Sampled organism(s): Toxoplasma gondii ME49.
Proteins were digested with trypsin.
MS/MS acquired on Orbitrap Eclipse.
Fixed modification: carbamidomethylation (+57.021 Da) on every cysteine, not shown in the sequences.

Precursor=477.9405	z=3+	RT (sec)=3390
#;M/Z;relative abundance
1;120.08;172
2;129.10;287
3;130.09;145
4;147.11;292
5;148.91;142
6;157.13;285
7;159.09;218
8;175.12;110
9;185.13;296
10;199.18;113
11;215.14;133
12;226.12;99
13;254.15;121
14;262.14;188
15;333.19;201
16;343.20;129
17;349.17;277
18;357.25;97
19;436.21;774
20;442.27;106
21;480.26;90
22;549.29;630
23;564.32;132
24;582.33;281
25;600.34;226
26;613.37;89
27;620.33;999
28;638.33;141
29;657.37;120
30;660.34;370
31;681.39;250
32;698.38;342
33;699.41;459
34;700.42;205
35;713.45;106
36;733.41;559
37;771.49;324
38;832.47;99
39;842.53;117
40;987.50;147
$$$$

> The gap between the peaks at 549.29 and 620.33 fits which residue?
Measured gap 71.04 versus residue mass 71.04: a match to alanine (A).

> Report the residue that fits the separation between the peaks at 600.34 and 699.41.
The spacing comes out at 99.07. That corresponds to valine (V), residue mass 99.07.

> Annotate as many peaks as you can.
147.11 y1 | 262.14 y2 | 349.17 y3 | 436.21 y4 | 549.29 y5 | 620.33 y6 | 733.41 y7 | 832.47 y8 | 600.34 b6 | 699.41 b7 | 442.27 b9++ | 129.10 y1-H2O | 130.09 y1-NH3 | 582.33 b6-H2O | 681.39 b7-H2O | 157.13 internal LA-CO | 185.13 internal LA | 215.14 internal TL | 343.20 internal GTLA

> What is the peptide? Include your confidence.
  EKGTLAVLALSSDK: confident

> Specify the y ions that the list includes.
y1, y2, y3, y4, y5, y6, y7 and y8.